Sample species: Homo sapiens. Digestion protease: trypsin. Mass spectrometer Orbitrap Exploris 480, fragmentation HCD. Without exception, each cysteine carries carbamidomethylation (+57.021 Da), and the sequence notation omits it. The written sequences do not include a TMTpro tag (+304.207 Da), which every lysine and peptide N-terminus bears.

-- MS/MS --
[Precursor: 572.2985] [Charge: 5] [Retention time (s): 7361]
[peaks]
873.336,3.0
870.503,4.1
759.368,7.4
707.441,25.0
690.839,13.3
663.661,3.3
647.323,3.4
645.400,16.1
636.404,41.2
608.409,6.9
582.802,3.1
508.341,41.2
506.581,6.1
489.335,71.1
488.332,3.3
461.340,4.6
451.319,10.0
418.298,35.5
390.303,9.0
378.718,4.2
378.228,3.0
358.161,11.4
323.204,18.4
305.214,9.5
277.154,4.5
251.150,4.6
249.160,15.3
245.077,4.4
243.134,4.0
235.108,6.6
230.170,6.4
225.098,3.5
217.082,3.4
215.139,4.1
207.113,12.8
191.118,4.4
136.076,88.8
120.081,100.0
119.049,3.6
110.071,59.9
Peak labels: 451.319 = y1, 508.341 = y2, 645.400 = y3, 323.204 = y3(2+), 582.802 = y7(2+), 647.323 = y8(2+), 690.839 = y9(2+), 759.368 = y10(2+), 506.581 = y10(3+), 418.298 = b1, 489.335 = b2, 636.404 = b3, 707.441 = b4, 870.503 = b5, 378.718 = y4-NH3(2+), 390.303 = a1, 461.340 = a2, 608.409 = a3, 207.113 = int. AY-CO, 215.139 = int. LE-CO, 217.082 = int. SE, 225.098 = int. HS, 235.108 = int. AY, 243.134 = int. LE, 245.077 = int. ED, 249.160 = int. YL-CO, 251.150 = int. LH, 277.154 = int. YL, 358.161 = int. LED, 110.071 = imm(H), 120.081 = imm(F), 136.076 = imm(Y), 305.214 = intact tag
Possible identities:
#1 LAFAYLEDLHSEFDEQHGK: 0.99
Elemental formula: C118[13C]14H195N27[15N]4O39
Monoisotopic mass: 2856.4580 Da
Mass error: -0.6 ppm
Share of listed intensity explained: 96%
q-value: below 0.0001
From protein: Vesicle-trafficking protein SEC22b (SEC22B, O75396)
Protein positions: 83-101
Protein's organism: Homo sapiens